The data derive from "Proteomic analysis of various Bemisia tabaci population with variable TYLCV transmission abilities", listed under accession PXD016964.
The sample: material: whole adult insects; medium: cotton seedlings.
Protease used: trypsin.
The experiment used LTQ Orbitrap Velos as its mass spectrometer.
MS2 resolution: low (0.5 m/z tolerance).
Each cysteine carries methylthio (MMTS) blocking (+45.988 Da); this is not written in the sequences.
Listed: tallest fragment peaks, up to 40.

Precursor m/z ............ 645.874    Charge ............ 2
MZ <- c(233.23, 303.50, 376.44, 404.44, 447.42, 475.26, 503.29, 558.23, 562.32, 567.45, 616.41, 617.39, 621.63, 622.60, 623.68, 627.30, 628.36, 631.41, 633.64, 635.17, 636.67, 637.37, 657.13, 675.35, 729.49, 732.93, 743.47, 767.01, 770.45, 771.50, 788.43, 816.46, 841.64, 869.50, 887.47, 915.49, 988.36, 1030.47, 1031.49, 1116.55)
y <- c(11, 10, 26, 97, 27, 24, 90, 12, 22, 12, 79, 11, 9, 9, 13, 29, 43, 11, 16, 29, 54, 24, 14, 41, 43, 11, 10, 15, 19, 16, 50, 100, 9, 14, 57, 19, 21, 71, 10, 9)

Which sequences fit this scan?
FIDVSLLVTQR
How sure: 99%

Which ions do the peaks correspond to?
y(7)	816.46
y(4)	503.29
y(5)	616.41
y(9)	1030.47
b(8)	887.47
prec-H2O++	636.67
b(7)	788.43
y(6)	729.49
b(6)	675.35
b(4)	475.26
b(5)	562.32
y(8)	915.49
b(7)-H2O	770.45
b(8)-H2O	869.50
a(2)	233.23
y(5) iso1	617.39
y(9) iso1	1031.49
b(10)	1116.55

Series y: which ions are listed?
y4, y5, y6, y7, y8 and y9.

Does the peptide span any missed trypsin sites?
No missed cleavages.